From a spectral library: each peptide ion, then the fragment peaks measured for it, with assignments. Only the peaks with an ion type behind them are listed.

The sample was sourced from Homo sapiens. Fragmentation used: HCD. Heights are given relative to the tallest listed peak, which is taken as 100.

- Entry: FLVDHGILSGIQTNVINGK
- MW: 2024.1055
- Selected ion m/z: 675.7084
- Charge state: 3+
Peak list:
120.080=52% imm(F)
129.102=18% y1-H2O
204.133=18% y2
233.164=17% a2
318.175=55% y3
428.235=19% y8-H2O++
431.259=57% y4
484.783=10% y9-H2O++
530.332=20% y5
612.316=12% b5
644.369=41% y6
669.336=32% b6
745.415=100% y7
782.420=75% b7
856.452=52% y8-NH3
873.472=52% y8
895.503=38% b8
982.531=14% b9
1021.546=51% b10-H2O
1039.553=99% b10
1152.631=53% b11
END
Confidence: 0.99

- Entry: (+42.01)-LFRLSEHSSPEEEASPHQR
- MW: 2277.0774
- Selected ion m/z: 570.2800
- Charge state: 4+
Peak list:
110.071=26% imm(H)
175.119=14% y1
220.621=14% y3++
269.148=50% y4++
356.145=14% int(PEE)
440.237=20% y3
463.248=29% b7++
497.757=15% b8-H2O++
506.766=17% b8++
537.288=100% y4
541.271=12% b9-H2O++
541.776=13% b9-H2O++ M+1
550.281=18% b9++
565.773=35% prec-H2O++++
566.022=22% prec-NH3++++
590.270=33% y10++
624.314=35% y5
663.328=27% b11++
695.358=25% y6
727.846=33% b12++
783.366=16% b13-H2O++
788.429=46% b6
792.369=41% b13++
824.394=13% y7
827.890=16% b14++
1099.550=14% b9
END
Confidence: 0.90

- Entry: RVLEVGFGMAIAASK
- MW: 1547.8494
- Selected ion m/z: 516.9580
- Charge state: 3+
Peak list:
120.081=100% b2-NH3++
129.103=22% y1-H2O
147.113=12% y1
177.103=19% int(GF-CO)
185.165=33% int(VL-CO)
205.097=6% int(GF)
213.160=12% int(VL)
234.145=16% y2
305.182=13% y3
376.220=29% y4
470.311=6% a4
489.305=27% y5
498.304=56% b4
560.340=51% y6
597.373=13% b5
636.385=11% b6-H2O
654.394=77% b6
691.379=19% y7
748.404=33% y8
858.485=36% b8
END
Confidence: 0.99

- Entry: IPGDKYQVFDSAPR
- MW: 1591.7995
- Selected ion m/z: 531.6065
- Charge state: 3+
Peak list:
120.081=17% imm(F)
136.075=37% imm(Y)
175.119=6% y1
183.149=10% a2
255.144=17% y2-NH3
270.108=14% int(PGD)
272.171=14% y2
292.128=16% int(YQ)
343.208=10% y3
398.202=17% int(PGDK)
430.240=77% y4
493.911=46% y13+++
545.267=61% y5
561.267=8% int(PGDKY)
605.812=8% y10++
674.323=23% y6-H2O
689.322=14% int(PGDKYQ)
691.837=25% y12++
692.335=100% y6
740.363=69% y13++
773.391=36% y7-H2O
791.402=31% y7
901.454=6% y8-H2O
902.436=9% y8-NH3
919.459=27% y8
1082.523=31% y9
END
Confidence: 0.99